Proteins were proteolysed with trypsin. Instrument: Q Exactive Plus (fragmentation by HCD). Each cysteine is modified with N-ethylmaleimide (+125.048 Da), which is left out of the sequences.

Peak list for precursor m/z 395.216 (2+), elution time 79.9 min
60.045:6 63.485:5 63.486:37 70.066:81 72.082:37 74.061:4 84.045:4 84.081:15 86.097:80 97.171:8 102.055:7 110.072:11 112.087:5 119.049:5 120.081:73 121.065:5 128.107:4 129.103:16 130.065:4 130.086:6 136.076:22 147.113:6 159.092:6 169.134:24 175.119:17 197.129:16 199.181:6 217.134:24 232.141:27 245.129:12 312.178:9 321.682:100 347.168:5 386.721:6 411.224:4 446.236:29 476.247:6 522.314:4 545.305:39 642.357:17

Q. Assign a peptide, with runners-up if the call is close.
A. FPVVDGR
Estimated probability: 0.99

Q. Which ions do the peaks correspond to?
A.
y1 +R	175.119
y2 +G	232.141
y3 +D	347.168
y4 +V	446.236
y5 +V	545.305
y6 +P	642.357
y6²⁺	321.682
b2 +FP	245.129
a2	217.134
PV-CO internal	169.134
PV internal	197.129
PVVD internal	411.224
P immonium	70.066
V immonium	72.082
R-NH3 immonium	112.087
F immonium	120.081

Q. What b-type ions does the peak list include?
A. b2.

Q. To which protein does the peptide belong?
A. Autophagy-related protein 2 (Atg2, Q9VZX7), residues 632 to 638.